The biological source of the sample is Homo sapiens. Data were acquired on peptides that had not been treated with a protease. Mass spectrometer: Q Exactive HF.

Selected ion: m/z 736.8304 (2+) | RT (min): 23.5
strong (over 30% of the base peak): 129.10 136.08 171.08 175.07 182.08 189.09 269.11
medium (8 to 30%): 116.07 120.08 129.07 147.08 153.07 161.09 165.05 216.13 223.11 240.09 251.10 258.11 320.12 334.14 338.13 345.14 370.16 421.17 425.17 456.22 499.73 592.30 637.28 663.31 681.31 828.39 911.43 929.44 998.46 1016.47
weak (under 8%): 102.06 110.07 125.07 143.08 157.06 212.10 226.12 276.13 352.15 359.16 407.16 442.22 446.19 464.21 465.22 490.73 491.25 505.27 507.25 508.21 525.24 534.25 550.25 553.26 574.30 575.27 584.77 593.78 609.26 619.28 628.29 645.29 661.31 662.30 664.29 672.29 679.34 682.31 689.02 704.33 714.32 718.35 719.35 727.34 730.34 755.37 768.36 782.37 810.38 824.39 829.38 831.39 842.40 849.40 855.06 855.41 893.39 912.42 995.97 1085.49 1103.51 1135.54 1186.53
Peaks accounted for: 120.08 -> imm F, 136.08 -> imm Y, 147.08 -> a2, 157.06 -> b2-H2O, 161.09 -> internal TS-CO, 171.08 -> internal TS-H2O, 175.07 -> b2, 182.08 -> y1, 189.09 -> internal TS, 216.13 -> internal SK, 251.10 -> y2-H2O, 269.11 -> y2, 320.12 -> b3-H2O, 338.13 -> b3, 352.15 -> y3-H2O, 370.16 -> y3, 407.16 -> b4-H2O, 425.17 -> b4, 456.22 -> b8-H2O 2+, 465.22 -> b8 2+, 499.73 -> b9-H2O 2+, 553.26 -> b5, 593.78 -> b11-H2O 2+, 637.28 -> b12-H2O 2+, 663.31 -> b6-H2O, 664.29 -> b6-NH3, 681.31 -> b6, 810.38 -> b7-H2O, 828.39 -> b7, 911.43 -> b8-H2O, 912.42 -> b8-NH3, 929.44 -> b8, 998.46 -> b9-H2O, 1016.47 -> b9, 1085.49 -> b10-H2O, 1103.51 -> b10, 1135.54 -> y10, 1186.53 -> b11-H2O
Assignment: SSYSKQFTSSTSY
Probability correct: 0.99
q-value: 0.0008 | Protein match: Fibrinogen alpha chain (FGA, P02671) | Taxon: Homo sapiens | Order not fixed by the main ion series: none